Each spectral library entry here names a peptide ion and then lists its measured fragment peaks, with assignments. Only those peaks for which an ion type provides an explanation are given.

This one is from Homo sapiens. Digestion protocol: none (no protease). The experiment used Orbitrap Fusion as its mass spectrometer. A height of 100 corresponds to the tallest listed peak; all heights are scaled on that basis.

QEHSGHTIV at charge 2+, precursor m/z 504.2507
101.0690:4 (a1)
110.0714:41 (H immonium)
118.0865:3 (y1)
230.1143:15 (a2)
231.1711:13 (y2)
240.0987:19 (b2-H2O)
241.0827:6 (b2-NH3)
258.1093:5 (b2)
264.1096:4 (int(HSG-H2O))
278.1257:4 (int(GHT-H2O))
282.1199:10 (int(HSG))
296.1366:5 (int(GHT))
329.6389:34 (b6-H2O++)
377.1578:10 (b3-H2O)
378.1414:20 (b3-NH3)
380.1630:42 (b7-H2O++)
383.1682:12 (int(SGHT))
389.1683:11 (b7++)
395.1689:6 (b3)
419.1794:9 (int(HSGH))
436.7056:7 (b8-H2O++)
451.2712:5 (y4-H2O)
464.1901:5 (b4-H2O)
465.1735:14 (b4-NH3)
521.2114:18 (b5-H2O)
522.1937:14 (b5-NH3)
539.2217:5 (b5)
595.3215:9 (y6-H2O)
613.3311:4 (y6)
648.2875:19 (a6)
658.2706:18 (b6-H2O)
659.2559:100 (b6-NH3)
676.2820:50 (b6)
732.3818:11 (y7-H2O)
750.3940:12 (y7)
759.3179:18 (b7-H2O)
760.3024:70 (b7-NH3)
777.3301:10 (b7)
890.4108:4 (b8)
Confidence: 0.99